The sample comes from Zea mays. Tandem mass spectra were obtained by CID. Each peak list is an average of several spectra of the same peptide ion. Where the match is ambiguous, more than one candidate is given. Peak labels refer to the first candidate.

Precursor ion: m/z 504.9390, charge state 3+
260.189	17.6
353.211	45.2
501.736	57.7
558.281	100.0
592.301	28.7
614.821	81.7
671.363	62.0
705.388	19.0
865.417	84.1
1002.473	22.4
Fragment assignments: y2 260.189 | y5 592.301 | y6 705.388 | y7 865.417 | y8 1002.473 | y8(2+) 501.736 | y9(2+) 558.281 | y10(2+) 614.821 | y11(2+) 671.363
Call: GNLLLHC[Carbamidomethyl]LNSMLK (0.99)
Modified residues: carbamidomethylation on C7
Molecular formula: C65H113N19O18S2
Stretches of unproven order: G1-N2, N9-M11, L12-K13